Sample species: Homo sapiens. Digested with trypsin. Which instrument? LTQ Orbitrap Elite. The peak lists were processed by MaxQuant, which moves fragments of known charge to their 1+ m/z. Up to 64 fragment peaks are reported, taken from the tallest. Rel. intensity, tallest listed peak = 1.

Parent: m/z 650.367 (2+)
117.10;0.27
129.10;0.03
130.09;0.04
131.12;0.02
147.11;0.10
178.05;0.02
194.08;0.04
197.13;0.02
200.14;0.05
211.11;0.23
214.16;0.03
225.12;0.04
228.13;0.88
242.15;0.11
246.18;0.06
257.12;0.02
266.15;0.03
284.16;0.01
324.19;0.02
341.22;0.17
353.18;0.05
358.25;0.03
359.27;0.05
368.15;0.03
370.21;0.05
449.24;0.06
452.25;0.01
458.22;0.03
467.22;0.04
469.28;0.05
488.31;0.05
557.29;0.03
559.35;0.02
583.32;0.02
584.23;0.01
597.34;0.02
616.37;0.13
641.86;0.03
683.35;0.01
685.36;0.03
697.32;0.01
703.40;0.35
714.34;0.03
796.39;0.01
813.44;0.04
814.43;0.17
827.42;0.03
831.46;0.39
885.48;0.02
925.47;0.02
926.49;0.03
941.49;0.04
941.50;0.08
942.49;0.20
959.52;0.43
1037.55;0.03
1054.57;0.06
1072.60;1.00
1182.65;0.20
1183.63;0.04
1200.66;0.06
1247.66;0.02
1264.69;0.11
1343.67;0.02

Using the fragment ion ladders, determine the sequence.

The neutral mass calculated from the precursor m/z 650.367 and charge 2+ is 1298.719 Da.

y ions: C-terminus first, starting mass water plus a proton (19.018):
y1 147.11: +128.09 = K
y2 246.18: +99.07 = V
y3 359.27: +113.09 = L/I
y4 488.31: +129.04 = E
y5 559.35: +71.04 = A
y6 616.37: +57.02 = G
y7 703.40: +87.03 = S
y8 831.46: +128.06 = Q
y9 959.52: +128.06 = Q
y10 1072.60: +113.08 = L/I
y11 1200.66: +128.06 = Q
Remainder from the last y ion to MH+: 99.07 = V

b series | from N-terminus | start H+ (1.007):
b2 228.13: +227.12 = possibly A + R, or L/I + N, or Q + V
b3 341.22: +113.09 = L/I
b4 469.28: +128.06 = Q
b5 597.34: +128.06 = Q

This spectrum was matched to VQLQQSGAELVK, which has a computed mass of 1298.719 Da. The masses do not tell L from I, so that choice is not read from the ladders.

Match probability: 99%
Ions assigned:
1072.60  y10
228.13  b2
959.52  y9
831.46  y8
703.40  y7
211.11  b2-NH3
942.49  y9-NH3
1182.65  y11-H2O
814.43  y8-NH3
341.22  b3
616.37  y6
242.15  internal QL
147.11  y1
941.50  y9-H2O
1200.66  y11
246.18  y2
359.27  y3
370.21  internal QLQ
469.28  b4
488.31  y4
200.14  a2
1183.63  y11-NH3
130.09  y1-NH3
214.16  internal QL-CO
641.86  parent-NH3 2+
129.10  y1-H2O
597.34  b5
559.35  y5
324.19  b3-NH3
257.12  internal QQ
452.25  b4-NH3